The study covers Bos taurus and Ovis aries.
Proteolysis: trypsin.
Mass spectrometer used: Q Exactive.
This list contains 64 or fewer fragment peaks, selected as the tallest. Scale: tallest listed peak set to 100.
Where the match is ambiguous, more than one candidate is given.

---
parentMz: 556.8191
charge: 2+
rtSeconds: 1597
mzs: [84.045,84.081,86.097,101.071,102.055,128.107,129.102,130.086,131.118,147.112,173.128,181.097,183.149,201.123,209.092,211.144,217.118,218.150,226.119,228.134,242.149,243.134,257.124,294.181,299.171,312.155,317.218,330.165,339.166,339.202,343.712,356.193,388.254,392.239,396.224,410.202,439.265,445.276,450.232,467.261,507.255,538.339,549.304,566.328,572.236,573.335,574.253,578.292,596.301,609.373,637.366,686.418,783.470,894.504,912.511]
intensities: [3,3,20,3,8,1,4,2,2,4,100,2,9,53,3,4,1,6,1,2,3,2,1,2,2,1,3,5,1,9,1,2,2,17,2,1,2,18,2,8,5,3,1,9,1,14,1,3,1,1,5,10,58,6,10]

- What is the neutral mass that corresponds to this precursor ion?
  Subtract 1.00728 from the m/z and multiply the result by 2: 1111.624 Da.

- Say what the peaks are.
  147.112 [y1 +K], 218.150 [y2 +A], 317.218 [y3 +V], 388.254 [y4 +A], 445.276 [y5 +G], 573.335 [y6 +Q], 686.418 [y7 +L], 343.712 [y7^2], 783.470 [y8 +P], 392.239 [y8^2], 912.511 [y9 +E], 201.123 [b2 +SL], 330.165 [b3 +E], 129.102 [y1-18], 130.086 [y1-17], 894.504 [y9-18], 312.155 [b3-18], 173.128 [a2], 183.149 [int(PL-28)], 211.144 [int(PL)], 228.134 [int(GAV)], 242.149 [int(LQ)], 243.134 [int(LE)], 257.124 [int(QGA)], 299.171 [int(LQG)], 339.202 [int(PLQ)], 356.193 [int(QGAV)], 396.224 [int(PLQG)], 467.261 [int(PLQGA)], 566.328 [int(PLQGAV)], 84.045 [immonium E-18], 84.081 [immonium K-17], 86.097 [immonium L/I], 101.071 [immonium Q], 102.055 [immonium E]

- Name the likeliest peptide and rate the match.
  SLEPLQGAVAK
ID confidence: very high, 99%

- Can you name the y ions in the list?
  y1, y2, y3, y4, y5, y6, y7, y8 and y9.

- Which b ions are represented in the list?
  b2 and b3.

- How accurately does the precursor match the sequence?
  By calculation the m/z is 556.8191, which means an error of -0.1 ppm.

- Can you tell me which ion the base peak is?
  The annotation at m/z 173.128 is a2, which stands for the first 2 residues (SL), charge 1+, minus CO.